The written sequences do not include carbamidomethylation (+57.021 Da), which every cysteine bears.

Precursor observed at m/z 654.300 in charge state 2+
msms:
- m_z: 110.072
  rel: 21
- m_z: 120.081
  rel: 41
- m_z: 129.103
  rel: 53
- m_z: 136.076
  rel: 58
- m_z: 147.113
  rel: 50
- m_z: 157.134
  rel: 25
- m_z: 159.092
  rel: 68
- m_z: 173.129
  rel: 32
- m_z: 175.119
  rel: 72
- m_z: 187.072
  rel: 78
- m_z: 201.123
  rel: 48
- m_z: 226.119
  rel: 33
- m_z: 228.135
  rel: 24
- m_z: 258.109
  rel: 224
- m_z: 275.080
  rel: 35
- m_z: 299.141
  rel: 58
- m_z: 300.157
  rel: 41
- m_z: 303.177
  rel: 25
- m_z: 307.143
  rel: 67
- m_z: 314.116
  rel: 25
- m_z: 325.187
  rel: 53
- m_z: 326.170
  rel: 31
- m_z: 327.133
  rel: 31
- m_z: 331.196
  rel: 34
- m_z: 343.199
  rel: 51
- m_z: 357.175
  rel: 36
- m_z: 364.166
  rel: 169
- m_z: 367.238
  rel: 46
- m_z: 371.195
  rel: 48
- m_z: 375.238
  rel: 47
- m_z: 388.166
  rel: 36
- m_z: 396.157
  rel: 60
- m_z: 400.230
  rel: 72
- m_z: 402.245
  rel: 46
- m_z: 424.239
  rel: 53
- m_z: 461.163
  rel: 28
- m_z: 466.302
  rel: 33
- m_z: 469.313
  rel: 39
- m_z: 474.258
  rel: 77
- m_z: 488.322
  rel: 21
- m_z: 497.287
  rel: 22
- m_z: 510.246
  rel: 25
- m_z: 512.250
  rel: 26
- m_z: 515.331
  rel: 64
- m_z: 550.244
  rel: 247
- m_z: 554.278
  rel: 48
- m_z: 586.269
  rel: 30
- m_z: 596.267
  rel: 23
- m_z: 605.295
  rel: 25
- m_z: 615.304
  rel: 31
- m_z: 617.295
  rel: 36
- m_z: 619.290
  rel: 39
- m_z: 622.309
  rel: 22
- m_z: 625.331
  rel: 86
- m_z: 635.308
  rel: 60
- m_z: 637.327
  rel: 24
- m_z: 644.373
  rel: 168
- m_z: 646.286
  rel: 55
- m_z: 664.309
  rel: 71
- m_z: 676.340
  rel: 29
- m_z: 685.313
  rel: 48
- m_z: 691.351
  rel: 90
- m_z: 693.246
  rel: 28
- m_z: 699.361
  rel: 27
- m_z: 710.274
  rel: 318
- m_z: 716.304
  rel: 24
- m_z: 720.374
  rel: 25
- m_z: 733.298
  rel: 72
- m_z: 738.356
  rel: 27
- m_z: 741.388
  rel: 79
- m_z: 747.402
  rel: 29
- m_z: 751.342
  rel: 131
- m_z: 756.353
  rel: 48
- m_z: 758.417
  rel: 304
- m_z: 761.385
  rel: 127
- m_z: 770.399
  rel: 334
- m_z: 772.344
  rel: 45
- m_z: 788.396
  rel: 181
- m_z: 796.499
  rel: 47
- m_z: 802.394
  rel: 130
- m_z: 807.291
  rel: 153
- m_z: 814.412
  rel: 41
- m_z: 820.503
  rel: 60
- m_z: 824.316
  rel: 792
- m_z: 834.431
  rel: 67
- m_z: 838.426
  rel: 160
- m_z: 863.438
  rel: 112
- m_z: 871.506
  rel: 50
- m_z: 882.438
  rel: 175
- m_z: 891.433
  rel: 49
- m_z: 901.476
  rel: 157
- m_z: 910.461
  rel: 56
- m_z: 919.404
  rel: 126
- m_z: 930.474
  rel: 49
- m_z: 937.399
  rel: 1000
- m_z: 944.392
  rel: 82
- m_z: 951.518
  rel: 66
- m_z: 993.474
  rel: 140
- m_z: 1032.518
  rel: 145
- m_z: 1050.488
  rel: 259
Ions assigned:
- 147.113: y1 +K
- 307.143: y2 +C
- 364.166: y3 +G
- 550.244: y4 +W
- 710.274: y5 +C
- 824.316: y6 +N
- 937.399: y7 +L
- 1050.488: y8 +L
- 187.072: b2 +AD
- 258.109: b3 +A
- 371.195: b4 +L
- 129.103: y1-H2O
- 693.246: y5-NH3
- 807.291: y6-NH3
- 343.199: a4
- 300.157: int DAL
- 388.166: int LNC
- 461.163: int NCW
- 159.092: imm. W
Assignment: ADALLNCWGCK - high
PTMs: only the fixed ones
Elemental formula: C55H86N16O17S2
Explained intensity: 41%
Cleavages seen: 9 of 10
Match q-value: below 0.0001
Protein's organism: Toxoplasma gondii
Likely interfering peptide: GDWGNREEM[Oxidation]INELVQR/3 at m/z 654.65, with y1 175.119, y2 303.177, y3 402.245, y4 515.331, y5 644.373, y6 758.417, y7 871.506, b8 944.392

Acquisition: Species in the dataset: Homo sapiens and Toxoplasma gondii RH. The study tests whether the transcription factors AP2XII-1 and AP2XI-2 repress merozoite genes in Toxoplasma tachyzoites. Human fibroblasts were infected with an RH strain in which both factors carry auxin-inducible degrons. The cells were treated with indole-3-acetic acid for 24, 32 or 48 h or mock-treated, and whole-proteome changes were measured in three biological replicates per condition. Conditions of this sample: strain: RH AP2XII-1 mAID / AP2XI-2 mAID; material: infected human foreskin fibroblast cells; genotype: AP2XII-1 and AP2XI-2 conditional double knockdown (auxin-inducible degron); treatment: indole-3-acetic acid (AP2 depletion); time: 48 h; medium: DMEM with 10% fetal bovine serum. Peptides were generated by digestion with trypsin. Measured on Q Exactive HF.